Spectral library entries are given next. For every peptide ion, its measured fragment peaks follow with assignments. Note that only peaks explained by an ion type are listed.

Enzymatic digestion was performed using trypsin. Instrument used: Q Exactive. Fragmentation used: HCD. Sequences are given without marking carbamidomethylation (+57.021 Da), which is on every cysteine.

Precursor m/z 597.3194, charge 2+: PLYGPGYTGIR
136.076 11 imm Y
155.083 4 GP internal
175.120 9 y1
183.149 94 a2
211.144 58 b2
374.209 7 b3
382.209 12 y7 2+
431.230 5 b4
666.359 5 y6
763.410 34 y7
820.431 69 y8
966.471 5 y9-NH3
983.496 100 y9
1096.579 22 y10
Estimated confidence: firm, 99%

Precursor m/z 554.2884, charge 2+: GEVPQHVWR
101.071 2 imm Q
102.055 2 imm E
110.072 9 imm H
158.093 2 y1-NH3
159.077 11 a2
169.134 2 VP-CO internal
175.119 15 y1
187.072 45 b2
197.129 3 VP internal
198.124 3 PQ-CO internal
226.119 14 PQ internal
258.144 4 a3
286.140 5 b3
299.167 5 y4 2+
354.683 3 y5-NH3 2+
361.199 8 y2
363.179 3 PQH internal
411.723 70 y6 2+
460.269 7 y3
461.258 11 y7 2+
462.248 4 VPQH internal
597.326 26 y4
648.326 4 PQHVW internal
725.385 12 y5
747.383 2 b7
805.411 5 y6-NH3
822.438 100 y6
921.503 5 y7
Estimated confidence: firm, 99%

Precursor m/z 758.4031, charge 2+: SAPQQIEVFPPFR
101.071 26 imm Q
120.081 47 imm F
175.120 32 y1
354.178 74 PQQ internal
467.264 22 PQQI internal
516.294 100 y4
596.303 21 PQQIE internal
621.836 14 y10-H2O 2+
663.363 49 y5
670.855 28 y11-NH3 2+
679.370 73 y11 2+
762.434 35 y6
891.474 84 y7
1004.560 65 y8
1115.598 12 y9-NH3
1132.617 71 y9
1260.670 15 y10
Estimated confidence: firm, 99%

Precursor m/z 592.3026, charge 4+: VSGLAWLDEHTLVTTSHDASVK
102.055 23 imm E
110.072 45 imm H
129.103 38 y1-H2O
130.087 32 y1-NH3
147.113 56 y1
159.092 70 imm W
159.113 100 a2
169.097 38 b2-H2O
187.108 61 b2
226.119 63 b3-H2O
242.150 22 GLA internal
244.130 29 b3
329.180 36 SGLA internal
422.711 21 y8 2+
519.276 26 y5
656.332 22 y6
670.669 21 y18 3+
689.363 21 y13-H2O 2+
743.368 31 y7
762.890 22 y14 2+
820.400 62 y15 2+
844.413 36 y8
867.932 30 y16-H2O 2+
876.944 95 y16 2+
945.464 86 y9
960.967 21 y17-H2O 2+
969.982 66 y17 2+
1005.505 55 y18 2+
1044.530 48 y10
1157.619 35 y11
1258.676 36 y12
Estimated confidence: firm, 99%